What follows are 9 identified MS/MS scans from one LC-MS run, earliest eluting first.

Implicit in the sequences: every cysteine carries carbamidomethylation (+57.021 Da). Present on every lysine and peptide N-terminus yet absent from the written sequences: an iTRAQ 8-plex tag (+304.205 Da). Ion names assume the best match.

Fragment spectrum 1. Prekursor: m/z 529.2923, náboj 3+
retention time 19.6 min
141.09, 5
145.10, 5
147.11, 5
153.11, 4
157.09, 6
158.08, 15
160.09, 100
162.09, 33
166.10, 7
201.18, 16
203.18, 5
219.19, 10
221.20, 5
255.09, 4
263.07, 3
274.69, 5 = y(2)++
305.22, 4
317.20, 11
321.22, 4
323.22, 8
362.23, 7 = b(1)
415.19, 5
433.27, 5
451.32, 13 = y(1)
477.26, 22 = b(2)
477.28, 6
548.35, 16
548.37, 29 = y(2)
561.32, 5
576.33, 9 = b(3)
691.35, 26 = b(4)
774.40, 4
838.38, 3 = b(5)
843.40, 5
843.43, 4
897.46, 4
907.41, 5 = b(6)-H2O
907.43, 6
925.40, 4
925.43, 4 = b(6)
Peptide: GDVDM[Oxidation]SLPK
Estimated probability: 0.99

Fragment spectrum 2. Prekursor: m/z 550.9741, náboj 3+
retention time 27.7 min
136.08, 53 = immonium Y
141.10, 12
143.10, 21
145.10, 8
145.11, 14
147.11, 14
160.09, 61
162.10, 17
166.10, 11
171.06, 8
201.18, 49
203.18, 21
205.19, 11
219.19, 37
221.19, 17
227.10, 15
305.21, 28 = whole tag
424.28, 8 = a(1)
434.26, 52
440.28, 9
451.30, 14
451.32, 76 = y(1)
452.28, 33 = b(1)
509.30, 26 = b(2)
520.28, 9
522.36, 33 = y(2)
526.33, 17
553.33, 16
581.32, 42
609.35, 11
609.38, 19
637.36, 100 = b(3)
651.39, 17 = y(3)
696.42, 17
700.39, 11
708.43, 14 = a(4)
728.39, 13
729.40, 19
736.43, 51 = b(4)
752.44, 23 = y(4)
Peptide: FGQVYTEAK
Estimated probability: 0.90

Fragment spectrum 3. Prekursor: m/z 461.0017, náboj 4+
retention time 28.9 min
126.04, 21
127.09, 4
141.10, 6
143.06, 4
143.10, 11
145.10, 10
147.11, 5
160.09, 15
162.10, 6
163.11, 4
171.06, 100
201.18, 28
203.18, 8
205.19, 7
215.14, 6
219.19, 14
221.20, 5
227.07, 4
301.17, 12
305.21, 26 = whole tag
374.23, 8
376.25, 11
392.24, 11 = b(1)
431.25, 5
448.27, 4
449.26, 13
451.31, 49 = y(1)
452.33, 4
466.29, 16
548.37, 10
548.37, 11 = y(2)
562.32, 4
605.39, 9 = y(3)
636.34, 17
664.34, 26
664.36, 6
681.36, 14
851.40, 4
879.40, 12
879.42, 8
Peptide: SLSEVGDEDGPK
Estimated probability: 0.90

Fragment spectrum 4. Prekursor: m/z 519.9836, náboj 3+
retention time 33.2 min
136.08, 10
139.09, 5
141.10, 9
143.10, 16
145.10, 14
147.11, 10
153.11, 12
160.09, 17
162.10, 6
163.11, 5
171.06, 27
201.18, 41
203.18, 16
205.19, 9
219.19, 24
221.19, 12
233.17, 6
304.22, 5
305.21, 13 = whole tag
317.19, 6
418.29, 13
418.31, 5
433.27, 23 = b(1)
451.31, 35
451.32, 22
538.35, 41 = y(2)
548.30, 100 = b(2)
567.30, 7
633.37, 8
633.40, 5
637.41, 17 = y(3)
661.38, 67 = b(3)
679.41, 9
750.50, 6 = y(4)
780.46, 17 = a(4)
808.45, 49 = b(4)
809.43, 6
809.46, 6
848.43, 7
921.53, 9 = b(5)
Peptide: QDLFIVSK
Estimated probability: 0.99

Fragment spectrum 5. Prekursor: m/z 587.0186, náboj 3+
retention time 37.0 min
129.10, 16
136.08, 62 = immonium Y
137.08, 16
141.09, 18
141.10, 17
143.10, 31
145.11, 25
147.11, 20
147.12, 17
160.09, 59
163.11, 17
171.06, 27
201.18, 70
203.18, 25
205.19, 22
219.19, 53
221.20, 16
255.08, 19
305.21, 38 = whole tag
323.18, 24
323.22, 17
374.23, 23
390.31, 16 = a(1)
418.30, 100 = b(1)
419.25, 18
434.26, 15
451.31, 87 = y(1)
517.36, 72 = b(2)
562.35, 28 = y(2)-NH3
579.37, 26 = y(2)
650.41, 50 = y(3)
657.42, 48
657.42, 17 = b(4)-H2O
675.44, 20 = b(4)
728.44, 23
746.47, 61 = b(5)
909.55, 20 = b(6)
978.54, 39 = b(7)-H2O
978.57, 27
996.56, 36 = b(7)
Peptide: LVASAYSIAQK
Estimated probability: 0.99

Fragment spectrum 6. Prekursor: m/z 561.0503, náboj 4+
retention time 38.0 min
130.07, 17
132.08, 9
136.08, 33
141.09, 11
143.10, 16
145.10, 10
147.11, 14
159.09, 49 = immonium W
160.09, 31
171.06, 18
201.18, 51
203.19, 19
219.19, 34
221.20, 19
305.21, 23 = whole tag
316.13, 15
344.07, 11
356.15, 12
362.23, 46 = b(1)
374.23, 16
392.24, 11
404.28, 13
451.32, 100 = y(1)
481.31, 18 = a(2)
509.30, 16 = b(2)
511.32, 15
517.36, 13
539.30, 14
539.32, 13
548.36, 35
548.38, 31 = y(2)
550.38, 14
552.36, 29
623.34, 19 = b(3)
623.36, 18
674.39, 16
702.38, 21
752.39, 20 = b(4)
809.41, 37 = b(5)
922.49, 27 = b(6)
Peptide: GFNEGLWEIDNNPK
Estimated probability: 0.99

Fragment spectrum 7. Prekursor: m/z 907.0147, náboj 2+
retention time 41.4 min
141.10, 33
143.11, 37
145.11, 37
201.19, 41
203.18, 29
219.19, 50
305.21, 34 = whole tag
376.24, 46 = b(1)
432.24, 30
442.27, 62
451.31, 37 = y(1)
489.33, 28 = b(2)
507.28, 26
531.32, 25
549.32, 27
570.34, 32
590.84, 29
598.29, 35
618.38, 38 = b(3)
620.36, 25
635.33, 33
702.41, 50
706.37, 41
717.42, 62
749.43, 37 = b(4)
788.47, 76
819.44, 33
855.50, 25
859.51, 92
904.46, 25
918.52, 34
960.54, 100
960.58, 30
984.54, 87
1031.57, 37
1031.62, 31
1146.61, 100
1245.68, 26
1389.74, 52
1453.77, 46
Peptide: AIEMLGGELGSK
Estimated probability: 0.90

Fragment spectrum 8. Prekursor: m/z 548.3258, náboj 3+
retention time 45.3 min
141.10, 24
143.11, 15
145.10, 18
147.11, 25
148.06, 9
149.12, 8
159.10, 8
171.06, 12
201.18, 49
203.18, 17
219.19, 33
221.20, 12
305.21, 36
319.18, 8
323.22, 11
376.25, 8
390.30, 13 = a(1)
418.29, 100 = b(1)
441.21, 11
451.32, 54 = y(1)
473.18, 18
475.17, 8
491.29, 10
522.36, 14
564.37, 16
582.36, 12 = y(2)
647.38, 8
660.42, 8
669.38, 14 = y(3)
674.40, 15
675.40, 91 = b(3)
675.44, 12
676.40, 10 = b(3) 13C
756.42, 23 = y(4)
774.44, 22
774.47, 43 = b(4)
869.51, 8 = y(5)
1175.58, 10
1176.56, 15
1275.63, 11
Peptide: LEQVLSSMK
Estimated probability: 0.99

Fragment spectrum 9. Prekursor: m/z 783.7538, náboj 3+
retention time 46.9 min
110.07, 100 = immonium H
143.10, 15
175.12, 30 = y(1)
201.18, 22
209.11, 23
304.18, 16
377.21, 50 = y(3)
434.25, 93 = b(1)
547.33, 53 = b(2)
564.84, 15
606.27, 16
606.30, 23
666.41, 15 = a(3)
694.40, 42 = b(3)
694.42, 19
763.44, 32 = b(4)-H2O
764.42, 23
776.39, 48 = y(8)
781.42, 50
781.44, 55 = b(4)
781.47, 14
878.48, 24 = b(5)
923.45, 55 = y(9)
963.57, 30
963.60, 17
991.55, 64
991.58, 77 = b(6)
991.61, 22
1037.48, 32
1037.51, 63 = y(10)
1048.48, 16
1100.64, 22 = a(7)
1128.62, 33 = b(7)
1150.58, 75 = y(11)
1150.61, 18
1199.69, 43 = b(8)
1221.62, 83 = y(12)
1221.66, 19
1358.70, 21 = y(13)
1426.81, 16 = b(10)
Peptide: ELFSPLHALNFGIGGDTTR
Estimated probability: 0.99

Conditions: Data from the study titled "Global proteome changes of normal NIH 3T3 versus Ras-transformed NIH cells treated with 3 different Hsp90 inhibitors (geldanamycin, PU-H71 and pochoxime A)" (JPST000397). Species: Mus musculus. An isogenic pair of normal and Ras-transformed NIH-3T3 mouse fibroblasts was used to test how three chemically different Hsp90 inhibitors (geldanamycin, PU-H71, pochoxime A) change the proteome, and whether transformed cells are more sensitive. Cells were treated at IC25 doses or with DMSO for 24 h, and the eight conditions were multiplexed with iTRAQ 8-plex in three biological experiments, each fractionated before LC-MS/MS. Sample details: material: cultured fibroblast cells; time: 24 h treatment; medium: DMEM with 10% fetal bovine serum; mixed in run: normal NIH-3T3 and Ras-transformed NIH-3T3 cells treated with vehicle (DMSO), geldanamycin, PU-H71 or pochoxime A. Digestion enzyme: trypsin. Spectra were acquired on TripleTOF 5600.